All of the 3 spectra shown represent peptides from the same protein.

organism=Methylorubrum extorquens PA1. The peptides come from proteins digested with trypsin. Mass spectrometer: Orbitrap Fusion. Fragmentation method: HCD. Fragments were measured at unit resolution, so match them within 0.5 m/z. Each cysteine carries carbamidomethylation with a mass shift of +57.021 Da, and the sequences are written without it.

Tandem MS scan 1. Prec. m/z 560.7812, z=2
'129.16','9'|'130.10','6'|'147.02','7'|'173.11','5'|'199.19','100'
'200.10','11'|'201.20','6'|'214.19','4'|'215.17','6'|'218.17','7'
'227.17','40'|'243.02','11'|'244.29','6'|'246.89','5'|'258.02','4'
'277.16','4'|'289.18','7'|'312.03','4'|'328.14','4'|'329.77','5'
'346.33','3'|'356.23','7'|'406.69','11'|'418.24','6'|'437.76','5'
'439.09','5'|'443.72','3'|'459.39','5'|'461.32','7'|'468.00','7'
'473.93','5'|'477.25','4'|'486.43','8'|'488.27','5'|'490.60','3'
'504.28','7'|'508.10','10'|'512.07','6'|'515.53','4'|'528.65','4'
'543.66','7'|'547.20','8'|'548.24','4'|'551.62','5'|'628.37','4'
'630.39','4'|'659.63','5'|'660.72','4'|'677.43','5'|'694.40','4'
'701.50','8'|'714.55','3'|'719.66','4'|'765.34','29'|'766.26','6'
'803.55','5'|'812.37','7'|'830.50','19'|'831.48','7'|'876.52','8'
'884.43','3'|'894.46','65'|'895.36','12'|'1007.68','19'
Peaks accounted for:
129.16  y1-H2O
147.02  y1
199.19  a2
218.17  y2
227.17  b2
289.18  y3
328.14  a3
356.23  b3
418.24  y4
504.28  y9++
547.20  y5
548.24  y5 13C
765.34  y7
766.26  y7 13C
894.46  y8
895.36  y8 13C
ID: ILEAM[+15.9949]EEAAK (0.99)

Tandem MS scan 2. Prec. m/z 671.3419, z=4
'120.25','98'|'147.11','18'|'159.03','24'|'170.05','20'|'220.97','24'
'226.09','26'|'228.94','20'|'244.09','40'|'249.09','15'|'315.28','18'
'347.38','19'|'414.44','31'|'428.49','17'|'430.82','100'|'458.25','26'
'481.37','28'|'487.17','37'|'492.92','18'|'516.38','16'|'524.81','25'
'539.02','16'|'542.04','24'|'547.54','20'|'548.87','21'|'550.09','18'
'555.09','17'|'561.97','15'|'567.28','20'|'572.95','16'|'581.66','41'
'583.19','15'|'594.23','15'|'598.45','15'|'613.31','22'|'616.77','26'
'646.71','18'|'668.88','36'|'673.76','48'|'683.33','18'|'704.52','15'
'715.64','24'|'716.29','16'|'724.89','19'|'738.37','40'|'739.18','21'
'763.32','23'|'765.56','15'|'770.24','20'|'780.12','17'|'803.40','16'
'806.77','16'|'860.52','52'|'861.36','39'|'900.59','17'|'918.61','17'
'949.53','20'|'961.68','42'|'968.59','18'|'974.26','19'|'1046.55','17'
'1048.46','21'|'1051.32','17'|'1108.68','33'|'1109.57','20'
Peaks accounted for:
120.25  Imm-F
147.11  y1
347.38  y3
430.82  y8++
481.37  y9++
524.81  b9++
547.54  y5
555.09  y10++
581.66  b10++
668.88  y12++
673.76  b12++
738.37  b13++
763.32  y7
803.40  b7-NH3 or y22-H2O+++
860.52  y8
961.68  y9
1048.46  b9
1108.68  y10
1109.57  y10 13C
ID: WAIHPSQIDLANEVFTPSEAEVTK (0.99)

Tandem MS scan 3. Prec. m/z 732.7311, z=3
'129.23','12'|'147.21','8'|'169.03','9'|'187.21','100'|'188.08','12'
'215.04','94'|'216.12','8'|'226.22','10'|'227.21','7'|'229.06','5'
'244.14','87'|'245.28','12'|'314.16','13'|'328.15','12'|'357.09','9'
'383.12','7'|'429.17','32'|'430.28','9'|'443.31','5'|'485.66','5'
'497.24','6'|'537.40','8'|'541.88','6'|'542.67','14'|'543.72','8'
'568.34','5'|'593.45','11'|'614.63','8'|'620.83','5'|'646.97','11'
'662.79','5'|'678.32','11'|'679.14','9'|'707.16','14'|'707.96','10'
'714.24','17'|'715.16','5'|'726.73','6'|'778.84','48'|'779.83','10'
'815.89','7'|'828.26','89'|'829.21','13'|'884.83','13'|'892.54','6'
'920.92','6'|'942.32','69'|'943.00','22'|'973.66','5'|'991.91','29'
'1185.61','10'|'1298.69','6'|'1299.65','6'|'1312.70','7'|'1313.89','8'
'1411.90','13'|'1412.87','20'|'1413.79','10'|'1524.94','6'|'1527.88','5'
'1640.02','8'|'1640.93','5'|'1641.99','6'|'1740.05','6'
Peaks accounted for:
147.21  y1
187.21  a2
215.04  b2
226.22  y2-H2O
244.14  y2
314.16  b3
357.09  y3
429.17  b4
430.28  b4 13C
678.32  y11++
714.24  y6 or y12++
726.73  precursor-H2O+++
778.84  y13++
828.26  y14++
884.83  y15++
920.92  b16++
942.32  y16++ or y8
991.91  y17++
ID: DVVDIVEACPRLDMILIPK (0.99)

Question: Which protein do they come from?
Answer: CoA ester lyase (mclA, P71503).

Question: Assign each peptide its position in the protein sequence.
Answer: DVVDIVEACPRLDMILIPK (88-106), WAIHPSQIDLANEVFTPSEAEVTK (254-277), ILEAMEEAAK (281-290).

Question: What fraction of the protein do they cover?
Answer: 53 of its 324 residues (16%).